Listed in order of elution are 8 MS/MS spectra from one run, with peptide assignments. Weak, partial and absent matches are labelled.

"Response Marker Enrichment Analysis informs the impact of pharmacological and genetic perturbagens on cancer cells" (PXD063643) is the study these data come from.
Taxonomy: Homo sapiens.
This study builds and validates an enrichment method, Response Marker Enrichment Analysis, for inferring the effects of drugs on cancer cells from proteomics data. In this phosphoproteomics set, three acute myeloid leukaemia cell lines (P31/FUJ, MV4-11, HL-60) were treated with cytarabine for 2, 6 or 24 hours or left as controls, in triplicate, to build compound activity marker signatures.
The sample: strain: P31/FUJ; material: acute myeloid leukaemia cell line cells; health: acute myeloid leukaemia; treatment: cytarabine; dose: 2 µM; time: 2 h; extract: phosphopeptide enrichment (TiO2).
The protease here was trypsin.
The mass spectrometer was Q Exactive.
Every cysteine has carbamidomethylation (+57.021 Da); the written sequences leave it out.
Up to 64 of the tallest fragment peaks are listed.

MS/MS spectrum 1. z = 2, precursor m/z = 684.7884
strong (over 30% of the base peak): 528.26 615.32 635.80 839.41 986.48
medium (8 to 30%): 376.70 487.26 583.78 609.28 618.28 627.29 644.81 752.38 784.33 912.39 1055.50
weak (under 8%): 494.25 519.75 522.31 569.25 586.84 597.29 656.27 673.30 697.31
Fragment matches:
mz,ion
487.26,y4
615.32,y5 +Q
752.38,y6 +H
839.41,y7 +S
986.48,y8 +F
1055.50,y9-98
528.26,y9-98^2
656.27,b6-98
784.33,b7-98
912.39,b8-98
635.80,parent-98^2
Plausible peptides:
1. SQS(ph)FSHQQPSR (strong, 90%)
2. S(ph)QSFSHQQPSR (very weak, 5%)
The peaks do not settle the modification site.
Calculated mass: 1367.5619 Da | Bonds covered: 5 of 10 | Protein: Trafficking protein particle complex subunit 14 (TRAPPC14, Q8WVR3) | Measured neutral mass: 1367.562 Da

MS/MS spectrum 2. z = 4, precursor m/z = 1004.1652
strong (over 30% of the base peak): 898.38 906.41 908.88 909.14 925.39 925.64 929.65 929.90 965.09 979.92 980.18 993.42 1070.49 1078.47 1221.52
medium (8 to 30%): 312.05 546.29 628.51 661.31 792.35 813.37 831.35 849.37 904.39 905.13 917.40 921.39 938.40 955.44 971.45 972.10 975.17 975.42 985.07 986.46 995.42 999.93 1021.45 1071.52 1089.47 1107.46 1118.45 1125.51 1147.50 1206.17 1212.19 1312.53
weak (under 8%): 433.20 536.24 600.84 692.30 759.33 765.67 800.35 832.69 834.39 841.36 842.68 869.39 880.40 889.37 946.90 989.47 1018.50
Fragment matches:
mz,ion
433.20,y3 +EER
546.29,y4 +I
661.31,y5 +D
792.35,y6 +M
906.41,y7 +N
993.42,y8 +S
1107.46,y9 +N
1221.52,y10 +N
1021.45,y17^2
1078.47,y18^2 +N
1118.45,b30^3
889.37,y7-17
975.42,y8-18
1089.47,y9-18
995.42,b19-98^2
1125.51,b21-98^2
Plausible peptides:
1. AET(ph)PSANHSESDSLSQHNDFLSDKDNNSNMDIEER (weak, 40%)
2. AETPS(ph)ANHSESDSLSQHNDFLSDKDNNSNMDIEER (very weak, 20%)
3. AETPSANHS(ph)ESDSLSQHNDFLSDKDNNSNMDIEER (very weak, 15%)
4. AETPSANHSES(ph)DSLSQHNDFLSDKDNNSNMDIEER (very weak, 10%)
The peaks do not settle the modification site.
Measured neutral mass: 4012.632 Da

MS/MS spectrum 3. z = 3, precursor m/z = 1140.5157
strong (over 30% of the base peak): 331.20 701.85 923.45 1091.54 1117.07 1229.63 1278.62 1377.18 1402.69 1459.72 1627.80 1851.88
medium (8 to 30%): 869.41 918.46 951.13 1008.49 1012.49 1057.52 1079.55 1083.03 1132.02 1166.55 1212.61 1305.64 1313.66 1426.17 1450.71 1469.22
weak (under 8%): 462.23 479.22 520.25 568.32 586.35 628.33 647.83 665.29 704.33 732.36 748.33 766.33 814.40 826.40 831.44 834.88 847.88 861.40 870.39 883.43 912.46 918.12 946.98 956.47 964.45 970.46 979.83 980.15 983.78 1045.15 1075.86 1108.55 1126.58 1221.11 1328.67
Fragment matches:
mz,ion
568.32,y5
826.40,y7 +EE
923.45,y8 +P
462.23,y8^2
1079.55,y10 +GV
1305.64,y12 +PE
1402.69,y13 +P
701.85,y13^2
1459.72,y14 +G
1627.80,y16 +PA
814.40,y16^2
1278.62,y24^2
946.98,y19-98^2
1117.07,y22-98^2
1229.63,y24-98^2
1426.17,y28-17^2
665.29,b8-98
766.33,b9-98
847.88,b17-98^2
Plausible peptides:
1. GTEPS(ph)PGGTPQPSRPVS(ph)PAGPPEGVPEEAQPPR (moderate, 65%)
2. GT(ph)EPSPGGTPQPSRPVS(ph)PAGPPEGVPEEAQPPR (very weak, 15%)
The peaks do not settle the modification site.
Measured neutral mass: 3418.525 Da

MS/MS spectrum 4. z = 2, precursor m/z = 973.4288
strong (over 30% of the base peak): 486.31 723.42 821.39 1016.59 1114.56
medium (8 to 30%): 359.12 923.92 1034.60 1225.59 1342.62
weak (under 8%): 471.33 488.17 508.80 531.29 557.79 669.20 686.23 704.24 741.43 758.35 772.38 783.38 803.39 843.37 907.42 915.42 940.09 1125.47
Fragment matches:
mz,ion
486.31,y4
821.39,y7 +PGT(ph)
1114.56,y10 +PPV
557.79,y10^2
359.12,b3 +DNE
488.17,b4 +E
704.24,b6 +SE
1125.47,b10
723.42,y7-98
803.39,y7-18
1016.59,y10-98
508.80,y10-98^2
1225.59,y11-17
907.42,y16-17^2
686.23,b6-18
Plausible peptides:
1. DNEESEQPPVPGT(ph)PTLR (strong, 90%)
Calculated mass: 1944.8466 Da | Bonds covered: 6 of 16 | Protein: ATP-binding cassette sub-family C member 4 (ABCC4, O15439) | Measured neutral mass: 1944.843 Da

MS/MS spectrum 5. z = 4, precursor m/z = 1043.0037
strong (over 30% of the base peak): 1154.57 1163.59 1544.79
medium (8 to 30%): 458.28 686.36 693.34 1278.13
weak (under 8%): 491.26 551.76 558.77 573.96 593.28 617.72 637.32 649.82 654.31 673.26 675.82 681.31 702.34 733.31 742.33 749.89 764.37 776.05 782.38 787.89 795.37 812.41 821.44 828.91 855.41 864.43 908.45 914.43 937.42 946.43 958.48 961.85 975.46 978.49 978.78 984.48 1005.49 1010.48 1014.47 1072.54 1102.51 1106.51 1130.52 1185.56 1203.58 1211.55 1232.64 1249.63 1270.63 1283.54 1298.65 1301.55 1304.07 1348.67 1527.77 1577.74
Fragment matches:
mz,ion
637.32,y5
821.44,y7 +AI
1072.54,y9 +NH
1348.67,y11 +EF
1544.79,y13 +PV
1163.59,y20^2
776.05,y20^3
1249.63,y22^2 +TA
1278.13,y23^2 +G
1301.55,b11
1014.47,b19^2
1527.77,y13-17
1154.57,y20-18^2
491.26,b5-98
1102.51,b10-98
551.76,b10-98^2
1203.58,b11-98
1283.54,b11-18
702.34,b13-98^2
742.33,b13-18^2
Plausible peptides:
1. S(ph)PPVQPHT(ph)PVTISLGTAPSLQNNQPVEFNHAINYVNK (strong, 85%)
Calculated mass: 4167.9820 Da | Bonds covered: 10 of 36 | Protein: Paired amphipathic helix protein Sin3a (SIN3A, Q96ST3) | Measured neutral mass: 4167.986 Da

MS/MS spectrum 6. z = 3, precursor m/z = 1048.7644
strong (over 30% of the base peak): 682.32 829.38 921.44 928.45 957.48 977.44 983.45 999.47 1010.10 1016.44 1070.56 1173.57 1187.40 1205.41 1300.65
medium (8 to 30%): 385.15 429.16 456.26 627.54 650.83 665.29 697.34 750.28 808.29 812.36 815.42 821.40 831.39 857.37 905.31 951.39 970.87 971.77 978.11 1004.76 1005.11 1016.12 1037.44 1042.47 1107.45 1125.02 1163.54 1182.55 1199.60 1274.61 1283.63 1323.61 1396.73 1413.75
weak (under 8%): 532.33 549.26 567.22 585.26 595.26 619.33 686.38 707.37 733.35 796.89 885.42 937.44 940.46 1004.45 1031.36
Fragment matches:
mz,ion
385.15,y3 +NHD
585.26,y5 +SI
682.32,y6 +P
829.38,y7 +F
957.48,y8 +K
1070.56,y9 +L
1199.60,y10 +E
1300.65,y11 +T
650.83,y11^2
1413.75,y12 +I
707.37,y12^2
815.42,y14^2 +SE
921.44,y16^2 +PD
905.31,b7
665.29,y6-17
812.36,y7-17
940.46,y8-17
1283.63,y11-17
1396.73,y12-17
999.47,y18-98^2
951.39,b9-98
1031.36,b9-18
1205.41,b11-98
1016.12,parent-98^3
429.16,internal-PDSE
Plausible peptides:
1. DTYS(ph)DRSGSSS(ph)PDSEITELKFPSINHD (very weak, 30%)
2. DT(ph)YSDRSGSSS(ph)PDSEITELKFPSINHD (very weak, 20%)
3. DTYSDRS(ph)GSSS(ph)PDSEITELKFPSINHD (very weak, 10%)
4. DTY(ph)SDRSGSSS(ph)PDSEITELKFPSINHD (very weak, 10%)
The peaks do not settle the modification site.
Measured neutral mass: 3143.271 Da

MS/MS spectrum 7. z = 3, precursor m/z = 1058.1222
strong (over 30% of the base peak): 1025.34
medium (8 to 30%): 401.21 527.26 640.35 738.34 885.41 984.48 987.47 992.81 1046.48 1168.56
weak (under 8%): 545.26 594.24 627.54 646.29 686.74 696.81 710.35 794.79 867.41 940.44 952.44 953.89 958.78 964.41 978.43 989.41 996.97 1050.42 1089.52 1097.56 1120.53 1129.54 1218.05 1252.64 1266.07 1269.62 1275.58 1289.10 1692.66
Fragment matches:
mz,ion
401.21,y3 +PER
686.74,y11^2
794.79,y13^2 +TD
738.34,b7
885.41,b8 +F
984.48,b9 +V
1097.56,b10 +L
1269.62,b12 +AT
527.26,y5-98
640.35,y6-98
1050.42,y9-98
594.24,y10-98^2
1692.66,y15-98
953.89,y17-98^2
989.41,y18-98^2
867.41,b8-18
1266.07,b23-17^2
710.35,a7
Plausible peptides:
1. DSLLDGHFVLATLSDTDSHS(ph)QDLGS(ph)PER (strong, 95%)
Calculated mass: 3171.3435 Da | Bonds covered: 8 of 27 | Protein: Cell cycle checkpoint control protein RAD9A (RAD9A, Q99638) | Measured neutral mass: 3171.345 Da

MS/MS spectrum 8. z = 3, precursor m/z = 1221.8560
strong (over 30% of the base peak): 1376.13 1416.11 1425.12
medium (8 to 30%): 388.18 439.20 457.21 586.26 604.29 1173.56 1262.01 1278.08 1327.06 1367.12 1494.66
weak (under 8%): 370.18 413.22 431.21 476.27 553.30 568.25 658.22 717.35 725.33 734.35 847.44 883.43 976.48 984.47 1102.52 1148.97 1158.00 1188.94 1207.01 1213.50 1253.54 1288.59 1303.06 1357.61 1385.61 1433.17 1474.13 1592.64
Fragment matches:
mz,ion
476.27,y4
734.35,y6 +EE
847.44,y7 +L
976.48,y8 +E
1474.13,y26^2
388.18,b3 +(ac)-MIT
717.35,b6 +SEL
1102.52,y10-98
1173.56,y11-98
1253.54,y11-18
1288.59,y12-98
1592.64,y14-98
1148.97,y21-98^2
1188.94,y21-18^2
1327.06,y24-98^2
1425.12,y26-98^2
370.18,b3-18
457.21,b4-18
586.26,b5-18
431.21,internal-ITSE
553.30,internal-PVLQD
Plausible peptides:
1. (ac)-MITSELPVLQDSTNETTAHS(ph)DAGS(ph)ELEETEVK (very weak, 35%)
2. (ac)-MITSELPVLQDS(ph)TNETTAHSDAGS(ph)ELEETEVK (very weak, 20%)
3. (ac)-MITSELPVLQDST(ph)NETTAHSDAGS(ph)ELEETEVK (very weak, 10%)
4. (ac)-MITSELPVLQDSTNET(ph)TAHSDAGS(ph)ELEETEVK (very weak, 10%)
The peaks do not settle the modification site.
Measured neutral mass: 3662.546 Da